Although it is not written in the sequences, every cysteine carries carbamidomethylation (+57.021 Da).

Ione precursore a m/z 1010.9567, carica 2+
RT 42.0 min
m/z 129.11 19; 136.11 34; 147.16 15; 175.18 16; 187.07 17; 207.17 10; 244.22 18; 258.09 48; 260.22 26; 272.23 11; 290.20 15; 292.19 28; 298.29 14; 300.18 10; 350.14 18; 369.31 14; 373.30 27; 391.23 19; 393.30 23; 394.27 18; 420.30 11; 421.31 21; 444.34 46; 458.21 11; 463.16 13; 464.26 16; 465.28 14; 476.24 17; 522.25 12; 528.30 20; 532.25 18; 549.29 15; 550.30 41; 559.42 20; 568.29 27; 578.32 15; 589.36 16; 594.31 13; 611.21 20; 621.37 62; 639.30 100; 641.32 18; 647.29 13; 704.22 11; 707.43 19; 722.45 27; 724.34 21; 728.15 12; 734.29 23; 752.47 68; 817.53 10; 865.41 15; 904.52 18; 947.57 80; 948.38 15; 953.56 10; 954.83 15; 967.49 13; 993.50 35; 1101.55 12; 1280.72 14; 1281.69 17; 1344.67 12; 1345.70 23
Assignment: GEAYQQPGQYEEIHM(ox)PK
How sure: confident
Modifications: oxidation on M15 | Elemental formula: C88H129N23O30S | Calculated monoisotopic mass: 2019.8996 Da | Share of listed intensity explained: 27% | Cleavages seen: 10 of 16 | Observed mass: 2019.899 Da
Marked peaks: 129.11 y(1)-18, 136.11 immonium Y, 147.16 y(1), 187.07 b(2), 244.22 y(2), 258.09 b(3), 373.30 y(3)-18, 391.23 y(3), 393.30 a(4), 421.31 b(4), 528.30 y(4), 532.25 b(5)-17, 549.29 b(5), 641.32 y(5), 752.47 y(6)-18, 1344.67 y(11)

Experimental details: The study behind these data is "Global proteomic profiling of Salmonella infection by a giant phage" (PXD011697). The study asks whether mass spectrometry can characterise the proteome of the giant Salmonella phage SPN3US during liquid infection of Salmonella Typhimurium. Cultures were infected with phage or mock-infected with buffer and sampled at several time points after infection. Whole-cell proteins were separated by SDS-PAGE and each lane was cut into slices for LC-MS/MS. Enzyme: trypsin. Mass spectrometer: Orbitrap Fusion Lumos. Fragment tolerance: 0.5 m/z.